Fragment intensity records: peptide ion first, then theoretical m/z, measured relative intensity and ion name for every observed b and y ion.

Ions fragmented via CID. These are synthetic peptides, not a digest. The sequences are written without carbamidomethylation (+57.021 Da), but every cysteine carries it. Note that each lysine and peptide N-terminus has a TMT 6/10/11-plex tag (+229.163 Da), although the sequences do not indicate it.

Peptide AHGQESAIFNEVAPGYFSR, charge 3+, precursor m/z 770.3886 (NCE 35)
[262.151, 2] = y_2
[301.207, 8] = b_1
[315.156, 5] = y_5++
[363.682, 2] = y_6++
[376.698, 15] = b_5++
[399.201, 2] = y_7++
[409.219, 6] = y_3
[420.214, 2] = b_6++
[455.733, 13] = b_7++
[512.275, 32] = b_8++
[513.256, 5] = y_9++
[570.278, 3] = y_10++
[572.283, 8] = y_4
[585.809, 31] = b_9++
[623.346, 3] = b_4
[629.304, 8] = y_5
[642.830, 23] = b_10++
[643.812, 8] = y_11++
[700.354, 5] = y_12++
[707.352, 87] = b_11++
[726.357, 100] = y_6
[752.389, 34] = b_5
[756.886, 84] = b_12++
[792.404, 98] = b_13++
[797.394, 66] = y_7
[840.931, 6] = b_14++
[843.910, 5] = y_15++
[869.442, 5] = b_15++
[896.462, 26] = y_8
[910.458, 11] = b_7
[936.450, 2] = y_17++
[950.973, 21] = b_16++
[1004.979, 3] = y_18++
[1023.542, 8] = b_8
[1024.507, 15] = b_17++
[1025.505, 11] = y_9
[1068.023, 6] = b_18++
[1139.548, 6] = y_10
[1286.616, 6] = y_11

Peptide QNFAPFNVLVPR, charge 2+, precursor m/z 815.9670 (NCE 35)
[272.172, 12] = y_2
[358.229, 19] = b_1
[371.240, 4] = y_3
[471.282, 1] = y_8++
[472.272, 25] = b_2
[484.324, 6] = y_4
[583.393, 6] = y_5
[619.340, 49] = b_3
[690.377, 96] = b_4
[697.436, 7] = y_6
[787.430, 14] = b_5
[844.504, 3] = y_7
[934.498, 6] = b_6
[941.557, 100] = y_8
[1012.594, 55] = y_9
[1048.541, 17] = b_7
[1147.610, 16] = b_8
[1159.662, 29] = y_10
[1260.694, 21] = b_9
[1273.705, 47] = y_11
[1359.762, 30] = b_10
[1456.815, 4] = b_11

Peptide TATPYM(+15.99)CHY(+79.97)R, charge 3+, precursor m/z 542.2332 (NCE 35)
[175.119, 24] = y_1
[209.578, 1] = y_2++
[278.107, 16] = y_3++
[331.218, 8] = b_1
[358.123, 23] = y_4++
[402.255, 13] = b_2
[418.149, 33] = y_2
[431.640, 22] = y_5++
[503.303, 100] = b_3
[513.172, 34] = y_6++
[555.208, 30] = y_3
[561.698, 31] = y_7++
[600.355, 2] = b_4
[604.276, 9] = b_8++
[612.222, 8] = y_8++
[647.741, 4] = y_9++
[715.238, 28] = y_4
[725.790, 19] = b_9++
[763.419, 43] = b_5
[862.274, 12] = y_5
[910.454, 11] = b_6
[1025.337, 2] = y_6
[1070.485, 3] = b_7
[1122.390, 1] = y_7

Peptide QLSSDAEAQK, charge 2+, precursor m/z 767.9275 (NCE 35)
[358.229, 46] = b_1
[376.276, 31] = y_1
[471.313, 32] = b_2
[489.259, 3] = y_7++
[504.334, 25] = y_2
[558.345, 21] = b_3
[575.371, 64] = y_3
[589.317, 2] = y_9++
[645.377, 19] = b_4
[704.414, 35] = y_4
[760.404, 100] = b_5
[775.451, 51] = y_5
[831.441, 13] = b_6
[890.478, 12] = y_6
[960.484, 57] = b_7
[977.510, 29] = y_7
[1031.521, 21] = b_8
[1064.542, 68] = y_8
[1159.579, 18] = b_9
[1177.626, 37] = y_9

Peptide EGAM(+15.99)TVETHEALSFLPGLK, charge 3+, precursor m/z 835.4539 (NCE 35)
[376.276, 5] = y_1
[416.234, 2] = b_2
[489.360, 2] = y_2
[546.381, 2] = y_3
[587.873, 2] = y_9++
[601.290, 2] = b_9++
[634.307, 3] = b_4
[643.434, 43] = y_4
[652.395, 2] = y_10++
[665.811, 10] = b_10++
[701.330, 21] = b_11++
[756.518, 8] = y_5
[757.872, 15] = b_12++
[771.448, 100] = y_12++
[801.388, 7] = b_13++
[874.922, 8] = b_14++
[903.586, 6] = y_6
[931.464, 34] = b_15++
[963.465, 2] = b_7
[990.619, 7] = y_7
[1009.545, 1] = y_16++
[1064.513, 3] = b_8
[1103.703, 3] = y_8
[1174.740, 4] = y_9
[1514.736, 1] = b_12

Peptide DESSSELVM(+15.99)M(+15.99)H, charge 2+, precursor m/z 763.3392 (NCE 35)
[303.112, 9] = y_2
[450.148, 27] = y_3
[549.216, 9] = y_4
[662.300, 18] = y_5
[864.378, 45] = b_6
[977.462, 64] = b_7
[1076.531, 100] = b_8
[1223.566, 45] = b_9
[1370.602, 27] = b_10